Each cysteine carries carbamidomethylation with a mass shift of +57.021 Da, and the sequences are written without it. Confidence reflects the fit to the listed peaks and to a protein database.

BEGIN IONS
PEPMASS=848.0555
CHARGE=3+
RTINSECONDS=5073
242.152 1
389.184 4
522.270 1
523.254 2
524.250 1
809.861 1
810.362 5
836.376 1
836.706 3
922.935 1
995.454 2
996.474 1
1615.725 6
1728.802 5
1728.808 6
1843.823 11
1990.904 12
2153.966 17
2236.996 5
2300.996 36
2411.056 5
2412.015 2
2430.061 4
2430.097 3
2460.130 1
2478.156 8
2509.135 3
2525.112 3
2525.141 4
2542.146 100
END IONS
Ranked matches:
- LQM[Oxidation]YFDIACEFISDRDSPYR, fairly high, 90%
Modifications: oxidation on M3
Formula: C112H164N28O36S2
Mass error: +5.6 ppm
Matched intensity: 83%
Protein: Uncharacterized protein (A0A6M4BD11)
Neutral mass: 2541.145 Da
Interpreted peaks: 522.27: y4; 995.45: y8; 1615.73: y13; 1728.80: y14; 1843.82: y15; 1990.90: y16; 2153.97: y17; 2301.00: y18; 810.36: y19+++; 242.15: b2; 389.18: b3; 2237.00: y18-CH4SO; 2411.06: y19-H2O; 2412.02: y19-NH3; 2542.15: p

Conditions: Septimatrevirus and Pbunavirus phages were isolated and characterized for host range against carbapenem-resistant Pseudomonas aeruginosa, cytotoxicity and cocktail stability. Proteomics was used to characterize a purified phage preparation (virion proteins); a single run is deposited. The sample was digested using trypsin. Instrument = timsTOF HT.